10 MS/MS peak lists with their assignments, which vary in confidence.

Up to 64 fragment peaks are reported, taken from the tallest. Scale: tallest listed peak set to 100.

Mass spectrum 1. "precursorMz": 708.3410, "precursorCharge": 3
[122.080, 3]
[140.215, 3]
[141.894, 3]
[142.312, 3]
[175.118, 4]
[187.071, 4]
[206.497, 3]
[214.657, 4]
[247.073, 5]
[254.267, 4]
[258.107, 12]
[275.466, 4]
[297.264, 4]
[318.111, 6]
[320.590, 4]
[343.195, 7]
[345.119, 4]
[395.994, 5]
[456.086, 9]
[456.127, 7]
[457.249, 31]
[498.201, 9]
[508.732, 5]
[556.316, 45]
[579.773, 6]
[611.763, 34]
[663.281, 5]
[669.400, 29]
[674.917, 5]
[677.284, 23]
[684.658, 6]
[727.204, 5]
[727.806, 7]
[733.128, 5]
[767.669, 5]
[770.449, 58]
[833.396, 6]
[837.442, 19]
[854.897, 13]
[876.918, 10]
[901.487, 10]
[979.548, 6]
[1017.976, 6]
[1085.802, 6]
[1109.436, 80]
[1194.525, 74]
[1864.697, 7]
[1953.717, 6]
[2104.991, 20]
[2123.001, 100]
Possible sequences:
* AGELSAAEIDNLMTIVANPR with a calcium ion in place of two protons (+37.947 Da) (unlocalised): 90%
Identified fragments: 175.118 (y1) | 457.249 (y4) | 556.316 (y5) | 669.400 (y6) | 770.449 (y7) | 901.487 (y8) | 833.396 (y15^2+) | 876.918 (y16^2+) | 684.658 (y19^3+) | 258.107 (b3) | 1109.436 (b11) | 1017.976 (y19-17^2+) | 2123.001 (p) | 343.195 (LSAA internal)

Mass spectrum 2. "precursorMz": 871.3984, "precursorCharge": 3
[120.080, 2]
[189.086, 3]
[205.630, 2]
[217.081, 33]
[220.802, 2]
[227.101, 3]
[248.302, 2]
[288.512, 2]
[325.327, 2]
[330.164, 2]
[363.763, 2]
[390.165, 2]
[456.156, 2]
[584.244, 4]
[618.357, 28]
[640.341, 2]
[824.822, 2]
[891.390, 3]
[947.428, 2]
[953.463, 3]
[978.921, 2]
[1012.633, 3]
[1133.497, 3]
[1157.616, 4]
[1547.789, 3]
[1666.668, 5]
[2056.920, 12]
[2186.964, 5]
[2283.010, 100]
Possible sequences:
* SEIPEYLNGEVAGDYGYDPFGLGK + a sodium ion in place of a proton (+21.982 Da) (site open): 40%
* none of these: 60%
Identified fragments: 618.357 (y6) | 953.463 (y9) | 947.428 (y18^2+) | 2056.920 (y19) | 2283.010 (y21) | 217.081 (b2) | 330.164 (b3) | 1133.497 (y21-17^2+) | 189.086 (a2) | 227.101 (PE internal) | 390.165 (PEY internal) | 120.080 (imm F)

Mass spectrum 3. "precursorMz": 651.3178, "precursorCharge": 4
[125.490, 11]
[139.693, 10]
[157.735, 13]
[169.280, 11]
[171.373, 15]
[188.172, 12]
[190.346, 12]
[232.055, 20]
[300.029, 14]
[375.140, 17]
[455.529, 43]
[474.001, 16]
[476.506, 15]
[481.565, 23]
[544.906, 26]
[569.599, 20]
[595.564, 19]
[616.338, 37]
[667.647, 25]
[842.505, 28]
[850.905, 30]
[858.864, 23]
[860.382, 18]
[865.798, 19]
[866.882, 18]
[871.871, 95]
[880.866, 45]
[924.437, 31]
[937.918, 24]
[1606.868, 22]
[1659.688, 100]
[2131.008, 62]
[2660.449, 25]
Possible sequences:
* VSGEVPWFGIEQEYTLLQQNVK and a calcium ion in place of two protons (+37.947 Da), position not fixed by the fragments: 40%
* none of these: 60%
Identified fragments: 616.338 (y5) | 842.505 (y7) | 850.905 (y14^2+) | 924.437 (y15^2+) | 2131.008 (y17) | 1659.688 (b14)

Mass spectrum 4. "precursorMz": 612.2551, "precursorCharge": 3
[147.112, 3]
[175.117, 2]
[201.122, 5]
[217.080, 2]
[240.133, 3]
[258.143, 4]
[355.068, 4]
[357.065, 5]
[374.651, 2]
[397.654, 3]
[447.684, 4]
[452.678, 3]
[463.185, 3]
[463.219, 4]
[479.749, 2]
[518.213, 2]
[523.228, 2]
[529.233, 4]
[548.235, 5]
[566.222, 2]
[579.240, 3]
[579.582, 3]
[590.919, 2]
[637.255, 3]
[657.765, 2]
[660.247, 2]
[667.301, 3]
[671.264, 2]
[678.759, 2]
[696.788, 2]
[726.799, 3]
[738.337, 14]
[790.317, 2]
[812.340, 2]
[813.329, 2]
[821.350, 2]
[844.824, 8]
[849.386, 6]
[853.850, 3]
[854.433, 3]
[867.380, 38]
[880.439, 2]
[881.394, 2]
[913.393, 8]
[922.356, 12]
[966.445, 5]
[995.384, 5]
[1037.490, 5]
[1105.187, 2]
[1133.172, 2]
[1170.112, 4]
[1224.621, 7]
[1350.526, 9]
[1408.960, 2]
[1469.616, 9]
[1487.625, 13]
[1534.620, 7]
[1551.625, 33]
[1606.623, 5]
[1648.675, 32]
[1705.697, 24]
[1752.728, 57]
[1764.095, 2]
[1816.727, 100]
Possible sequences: unassigned

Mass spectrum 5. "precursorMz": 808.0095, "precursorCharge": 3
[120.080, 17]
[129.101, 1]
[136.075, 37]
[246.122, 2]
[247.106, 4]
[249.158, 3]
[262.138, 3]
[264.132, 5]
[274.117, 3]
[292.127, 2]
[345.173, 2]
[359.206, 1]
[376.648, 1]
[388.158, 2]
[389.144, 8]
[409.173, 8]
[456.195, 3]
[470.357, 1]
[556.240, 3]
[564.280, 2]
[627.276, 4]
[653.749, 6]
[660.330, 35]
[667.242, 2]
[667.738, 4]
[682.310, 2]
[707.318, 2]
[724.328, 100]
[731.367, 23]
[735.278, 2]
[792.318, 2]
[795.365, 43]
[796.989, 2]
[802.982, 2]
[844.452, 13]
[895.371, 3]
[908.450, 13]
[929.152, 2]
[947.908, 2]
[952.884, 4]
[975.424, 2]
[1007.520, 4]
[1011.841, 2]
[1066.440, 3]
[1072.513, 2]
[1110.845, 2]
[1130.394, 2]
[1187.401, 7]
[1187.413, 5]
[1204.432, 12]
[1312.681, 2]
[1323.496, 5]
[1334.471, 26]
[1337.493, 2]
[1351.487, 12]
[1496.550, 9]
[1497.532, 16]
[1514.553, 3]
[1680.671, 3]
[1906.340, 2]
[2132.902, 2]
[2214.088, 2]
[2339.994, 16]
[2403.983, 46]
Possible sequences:
* QYNLDNMMDGFYIAPAFM[Oxidation]DK, carrying a sodium ion in place of a proton (+21.982 Da) at an undetermined site: 90%
Identified fragments: 262.138 (y2) | 409.173 (y3) | 556.240 (y4) | 627.276 (y5) | 724.328 (y6) | 795.365 (y7) | 908.450 (y8) | 292.127 (b2) | 1204.432 (b10) | 1351.487 (b11) | 1514.553 (b12) | 129.101 (y1-18) | 345.173 (y3-64) | 660.330 (y6-64) | 731.367 (y7-64) | 844.452 (y8-64) | 274.117 (b2-18) | 388.158 (b3-18) | 389.144 (b3-17) | 1187.413 (b10-17) | 1334.471 (b11-17) | 1496.550 (b12-18) | 1497.532 (b12-17) | 1680.671 (b14-18) | 264.132 (a2) | 1323.496 (a11) | 120.080 (imm F) | 136.075 (imm Y)

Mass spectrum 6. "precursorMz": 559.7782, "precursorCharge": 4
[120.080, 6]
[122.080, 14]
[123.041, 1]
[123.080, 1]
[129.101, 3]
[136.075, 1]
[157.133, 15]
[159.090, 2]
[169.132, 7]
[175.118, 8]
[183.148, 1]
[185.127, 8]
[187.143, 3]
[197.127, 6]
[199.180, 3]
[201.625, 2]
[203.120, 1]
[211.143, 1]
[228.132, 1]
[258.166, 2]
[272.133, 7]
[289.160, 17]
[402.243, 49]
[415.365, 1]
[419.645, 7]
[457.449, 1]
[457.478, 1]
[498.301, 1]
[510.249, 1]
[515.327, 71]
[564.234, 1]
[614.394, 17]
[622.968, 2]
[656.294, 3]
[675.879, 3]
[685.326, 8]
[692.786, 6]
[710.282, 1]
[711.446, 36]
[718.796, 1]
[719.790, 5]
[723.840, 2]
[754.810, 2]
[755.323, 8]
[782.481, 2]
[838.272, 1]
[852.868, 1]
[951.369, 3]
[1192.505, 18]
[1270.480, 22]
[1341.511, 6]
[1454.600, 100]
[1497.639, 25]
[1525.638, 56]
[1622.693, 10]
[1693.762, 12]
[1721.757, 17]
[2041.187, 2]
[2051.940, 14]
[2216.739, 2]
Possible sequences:
* ALGEAQDDILQFDAPVLINR with a calcium ion in place of two protons (+37.947 Da) (unlocalised): 90%
Identified fragments: 175.118 (y1) | 289.160 (y2) | 402.243 (y3) | 201.625 (y3^2+) | 515.327 (y4) | 258.166 (y4^2+) | 614.394 (y5) | 711.446 (y6) | 782.481 (y7) | 2051.940 (y18) | 185.127 (b2) | 951.369 (b9) | 1192.505 (b11) | 1454.600 (b13) | 1525.638 (b14) | 1622.693 (b15) | 1721.757 (b16) | 272.133 (y2-17) | 498.301 (y4-17) | 157.133 (a2) | 1497.639 (a14) | 1693.762 (a16) | 169.132 (PV-28 internal) | 197.127 (PV internal) | 228.132 (IN internal) | 120.080 (imm F)

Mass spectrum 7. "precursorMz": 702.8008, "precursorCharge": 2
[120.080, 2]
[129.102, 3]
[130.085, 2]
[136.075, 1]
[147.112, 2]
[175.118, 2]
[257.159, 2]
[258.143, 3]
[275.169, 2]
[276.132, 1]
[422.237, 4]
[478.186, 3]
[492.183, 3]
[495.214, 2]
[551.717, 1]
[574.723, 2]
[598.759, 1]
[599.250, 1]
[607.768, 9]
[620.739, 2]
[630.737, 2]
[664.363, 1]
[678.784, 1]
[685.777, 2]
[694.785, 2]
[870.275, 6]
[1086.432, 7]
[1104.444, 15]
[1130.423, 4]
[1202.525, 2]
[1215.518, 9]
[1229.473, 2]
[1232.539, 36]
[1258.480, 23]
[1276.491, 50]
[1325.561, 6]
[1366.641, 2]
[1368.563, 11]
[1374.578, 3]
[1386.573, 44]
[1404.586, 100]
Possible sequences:
* GDSGVSAEEIFQK with a calcium ion in place of two protons (+37.947 Da); the site is not settled: 90%
Identified fragments: 147.112 (y1) | 275.169 (y2) | 422.237 (y3) | 664.363 (y5) | 495.214 (y8^2+) | 1232.539 (y11) | 870.275 (b9) | 1130.423 (b11) | 1258.480 (b12) | 129.102 (y1-18) | 130.085 (y1-17) | 257.159 (y2-18) | 258.143 (y2-17) | 1215.518 (y11-17) | 607.768 (y11-18^2+) | 1404.586 (p) | 120.080 (imm F)

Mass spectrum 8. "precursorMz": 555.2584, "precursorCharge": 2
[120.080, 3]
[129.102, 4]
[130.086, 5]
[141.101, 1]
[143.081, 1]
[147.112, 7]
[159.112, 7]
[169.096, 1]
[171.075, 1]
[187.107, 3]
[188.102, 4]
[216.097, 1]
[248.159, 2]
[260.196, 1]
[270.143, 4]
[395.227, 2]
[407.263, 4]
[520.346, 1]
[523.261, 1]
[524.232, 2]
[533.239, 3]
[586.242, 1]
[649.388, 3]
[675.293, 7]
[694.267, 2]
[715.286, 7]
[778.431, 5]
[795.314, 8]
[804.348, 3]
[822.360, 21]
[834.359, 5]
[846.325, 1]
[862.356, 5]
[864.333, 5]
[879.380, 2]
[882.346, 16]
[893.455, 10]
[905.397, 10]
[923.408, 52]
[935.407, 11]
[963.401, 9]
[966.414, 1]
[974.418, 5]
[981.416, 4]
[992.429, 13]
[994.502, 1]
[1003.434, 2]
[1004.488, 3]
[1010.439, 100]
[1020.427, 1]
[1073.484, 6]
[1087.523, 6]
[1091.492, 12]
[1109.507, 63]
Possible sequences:
* VSTFEEFTK plus a sodium ion in place of a proton (+21.982 Da), site not determined: 90%
Identified fragments: 147.112 (y1) | 248.159 (y2) | 395.227 (y3) | 675.293 (y5) | 822.360 (y6) | 923.408 (y7) | 1010.439 (y8) | 187.107 (b2) | 586.242 (b5) | 715.286 (b6) | 862.356 (b7) | 963.401 (b8) | 129.102 (y1-18) | 130.086 (y1-17) | 804.348 (y6-18) | 905.397 (y7-18) | 992.429 (y8-18) | 169.096 (b2-18) | 270.143 (b3-18) | 159.112 (a2) | 834.359 (a7) | 935.407 (a8) | 1109.507 (p) | 120.080 (imm F)

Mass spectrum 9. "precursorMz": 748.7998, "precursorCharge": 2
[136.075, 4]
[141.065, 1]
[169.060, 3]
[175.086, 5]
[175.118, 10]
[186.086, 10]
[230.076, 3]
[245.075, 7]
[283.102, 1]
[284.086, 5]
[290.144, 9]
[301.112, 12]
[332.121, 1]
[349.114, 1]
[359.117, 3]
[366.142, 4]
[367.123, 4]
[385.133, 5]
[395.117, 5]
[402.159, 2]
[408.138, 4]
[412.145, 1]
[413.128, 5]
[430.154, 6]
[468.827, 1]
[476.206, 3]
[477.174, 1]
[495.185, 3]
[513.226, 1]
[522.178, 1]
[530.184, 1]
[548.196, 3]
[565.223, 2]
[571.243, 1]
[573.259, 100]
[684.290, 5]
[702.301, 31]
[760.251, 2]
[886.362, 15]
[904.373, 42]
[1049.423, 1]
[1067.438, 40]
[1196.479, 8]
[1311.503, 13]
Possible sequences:
* ANDEYW[Oxidation]EPGEDR: 90%
Identified fragments: 175.118 (y1) | 290.144 (y2) | 476.206 (y4) | 573.259 (y5) | 702.301 (y6) | 904.373 (y7) | 1067.438 (y8) | 1196.479 (y9) | 1311.503 (y10) | 186.086 (b2) | 301.112 (b3) | 430.154 (b4) | 402.159 (y3-17) | 684.290 (y6-18) | 886.362 (y7-18) | 1049.423 (y8-18) | 169.060 (b2-17) | 283.102 (b3-18) | 284.086 (b3-17) | 412.145 (b4-18) | 413.128 (b4-17) | 230.076 (ND internal) | 245.075 (DE internal) | 332.121 (W[Oxidation]E internal) | 359.117 (NDE internal) | 366.142 (YW[Oxidation] internal) | 408.138 (DEY internal) | 477.174 (EYW[Oxidation]-18 internal) | 495.185 (EYW[Oxidation] internal) | 522.178 (NDEY internal) | 136.075 (imm Y)

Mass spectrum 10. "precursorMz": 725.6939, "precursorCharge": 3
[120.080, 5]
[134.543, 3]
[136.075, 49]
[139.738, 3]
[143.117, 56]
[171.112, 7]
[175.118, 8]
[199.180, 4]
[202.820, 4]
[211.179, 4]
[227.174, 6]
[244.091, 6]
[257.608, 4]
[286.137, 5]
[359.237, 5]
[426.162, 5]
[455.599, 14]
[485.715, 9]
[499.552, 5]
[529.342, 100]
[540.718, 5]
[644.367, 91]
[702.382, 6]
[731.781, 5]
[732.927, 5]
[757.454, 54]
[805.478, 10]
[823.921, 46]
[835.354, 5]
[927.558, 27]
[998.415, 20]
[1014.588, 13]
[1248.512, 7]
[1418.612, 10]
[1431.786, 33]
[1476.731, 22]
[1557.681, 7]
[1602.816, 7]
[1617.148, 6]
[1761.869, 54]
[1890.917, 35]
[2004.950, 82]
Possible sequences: no confident match

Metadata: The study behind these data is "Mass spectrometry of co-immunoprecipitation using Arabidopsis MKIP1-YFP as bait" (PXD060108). Sample origin: Arabidopsis thaliana. Protease for the digest: trypsin. Measured on Q Exactive. Multiply charged fragments may be listed at their singly charged m/z, since the data were charge-deconvoluted.